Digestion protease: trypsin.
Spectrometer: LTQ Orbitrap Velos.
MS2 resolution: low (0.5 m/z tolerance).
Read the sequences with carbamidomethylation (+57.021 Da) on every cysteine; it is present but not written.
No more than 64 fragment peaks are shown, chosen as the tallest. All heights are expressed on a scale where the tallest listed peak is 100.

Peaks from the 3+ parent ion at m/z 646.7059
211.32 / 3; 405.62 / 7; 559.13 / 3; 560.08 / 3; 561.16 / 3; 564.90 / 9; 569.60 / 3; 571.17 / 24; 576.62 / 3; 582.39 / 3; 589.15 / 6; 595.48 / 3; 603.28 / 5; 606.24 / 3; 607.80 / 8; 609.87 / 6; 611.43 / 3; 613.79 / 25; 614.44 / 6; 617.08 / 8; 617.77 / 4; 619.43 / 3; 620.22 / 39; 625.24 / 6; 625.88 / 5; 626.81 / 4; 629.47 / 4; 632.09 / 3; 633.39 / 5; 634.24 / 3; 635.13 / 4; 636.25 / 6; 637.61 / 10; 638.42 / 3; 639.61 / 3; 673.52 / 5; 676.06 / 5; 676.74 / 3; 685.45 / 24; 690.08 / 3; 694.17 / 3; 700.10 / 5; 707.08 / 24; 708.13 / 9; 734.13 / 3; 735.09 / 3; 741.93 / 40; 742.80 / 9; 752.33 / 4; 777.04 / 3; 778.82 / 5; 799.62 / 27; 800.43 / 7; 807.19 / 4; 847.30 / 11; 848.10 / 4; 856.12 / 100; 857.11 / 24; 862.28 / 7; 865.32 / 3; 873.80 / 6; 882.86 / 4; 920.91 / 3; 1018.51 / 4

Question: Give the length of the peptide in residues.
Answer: A total of 16 residues.

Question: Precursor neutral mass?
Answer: 1937.096 Da, from (m/z − 1.00728) × 3.

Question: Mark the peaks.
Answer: 673.52 y5 | 1018.51 y8 +AHH | 617.08 y10++ +TL | 685.45 y11++ +H | 741.93 y12++ +I | 799.62 y13++ +D | 856.12 y14++ +L | 571.17 y14+++ | 613.79 y15+++ +K | 564.90 b10++ | 633.39 b11++ +H | 690.08 b12++ +L | 847.30 y14-H2O++ or y14-NH3++

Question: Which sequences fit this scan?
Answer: VKLDIHTLAHHLKQER - 99%

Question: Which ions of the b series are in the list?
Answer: b10, b11 and b12.

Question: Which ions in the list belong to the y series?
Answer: y5, y8, y10, y11, y12, y13, y14 and y15.

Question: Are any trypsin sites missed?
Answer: The number of missed sites is 2: after K2 and K13.